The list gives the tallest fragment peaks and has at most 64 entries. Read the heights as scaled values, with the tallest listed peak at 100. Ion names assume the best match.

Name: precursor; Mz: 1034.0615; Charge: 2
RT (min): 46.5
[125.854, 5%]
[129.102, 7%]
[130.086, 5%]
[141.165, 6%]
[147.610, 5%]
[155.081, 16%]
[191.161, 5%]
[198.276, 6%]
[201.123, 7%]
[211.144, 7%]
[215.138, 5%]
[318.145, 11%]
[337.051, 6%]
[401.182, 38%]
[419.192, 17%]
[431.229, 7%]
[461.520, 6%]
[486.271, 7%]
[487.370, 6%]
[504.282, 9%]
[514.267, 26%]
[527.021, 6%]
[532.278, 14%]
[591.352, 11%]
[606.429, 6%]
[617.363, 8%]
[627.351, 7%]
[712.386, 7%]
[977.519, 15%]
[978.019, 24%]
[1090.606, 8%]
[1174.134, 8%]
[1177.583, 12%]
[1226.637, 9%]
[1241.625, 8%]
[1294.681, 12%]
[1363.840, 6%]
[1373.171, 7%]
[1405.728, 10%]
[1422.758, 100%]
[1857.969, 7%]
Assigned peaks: 129.102 (y1-H2O), 130.086 (y1-NH3), 155.081 (internal-PG), 201.123 (internal-TV), 211.144 (b2), 215.138 (internal-TI), 318.145 (internal-PGY), 419.192 (internal-PGYT), 431.229 (b4), 504.282 (a5), 514.267 (b5-H2O), 532.278 (b5), 591.352 (y5), 627.351 (b6-H2O), 977.519 (y18^2+), 978.019 (y18^2+ isotope), 1226.637 (y11), 1405.728 (y13-NH3), 1422.758 (y13)
What it could be:
1. IPGYTIPVANIEVSPFTVK + a sodium ion in place of a proton (+21.982 Da) (site open) (40%)
2. another sequence or form (60%)

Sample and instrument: Enzymatic digestion was performed using trypsin. The mass spectrometer used for acquisition was Q Exactive.